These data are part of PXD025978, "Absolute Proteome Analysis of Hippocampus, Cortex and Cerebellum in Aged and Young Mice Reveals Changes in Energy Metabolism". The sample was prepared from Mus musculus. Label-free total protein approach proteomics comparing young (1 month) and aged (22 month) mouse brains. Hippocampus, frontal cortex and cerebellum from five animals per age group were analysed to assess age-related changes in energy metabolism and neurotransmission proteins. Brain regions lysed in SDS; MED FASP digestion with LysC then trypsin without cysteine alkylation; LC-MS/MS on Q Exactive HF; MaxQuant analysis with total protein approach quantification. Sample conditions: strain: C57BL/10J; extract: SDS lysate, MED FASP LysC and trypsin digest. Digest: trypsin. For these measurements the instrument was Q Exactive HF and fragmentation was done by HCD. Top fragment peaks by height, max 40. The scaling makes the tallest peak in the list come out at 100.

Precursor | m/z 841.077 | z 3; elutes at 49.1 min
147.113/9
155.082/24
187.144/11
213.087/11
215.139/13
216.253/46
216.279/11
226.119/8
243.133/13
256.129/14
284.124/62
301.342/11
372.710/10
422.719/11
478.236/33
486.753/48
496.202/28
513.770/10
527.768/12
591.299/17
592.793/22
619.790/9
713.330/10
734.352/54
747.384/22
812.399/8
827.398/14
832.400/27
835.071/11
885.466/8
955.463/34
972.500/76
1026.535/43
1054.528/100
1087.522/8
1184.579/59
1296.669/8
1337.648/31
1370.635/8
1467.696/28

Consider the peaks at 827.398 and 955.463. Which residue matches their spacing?
The gap amounts to 128.065; the matching residue is glutamine (Q) at residue mass 128.059.

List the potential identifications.
#1 LEGNRQEQVPGEPDPQGVSEVEK (99%)

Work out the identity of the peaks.
147.113 y1, 591.299 y5, 747.384 y7, 972.500 y9, 486.753 y9++, 1087.522 y10, 1184.579 y11, 592.793 y11++, 1370.635 y13, 1467.696 y14, 734.352 y14++, 243.133 b2, 827.398 b7, 955.463 b8, 478.236 b8++, 1054.528 b9, 527.768 b9++, 1337.648 b12, 215.139 a2, 1026.535 a9, 835.071 precursor-H2O+++, 155.082 PG internal, 213.087 PD internal, 226.119 PQ internal, 284.124 PGE internal, 496.202 PGEPD internal

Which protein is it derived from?
Opioid growth factor receptor (Ogfr, Q99PG2), residues 370 to 392.

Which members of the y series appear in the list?
y1, y5, y7, y9, y10, y11, y13 and y14.

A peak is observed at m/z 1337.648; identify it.
The annotation at m/z 1337.648 is b12, which stands for the first 12 residues (LEGNRQEQVPGE), charge 1+.

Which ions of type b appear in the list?
b2, b7, b8, b9 and b12.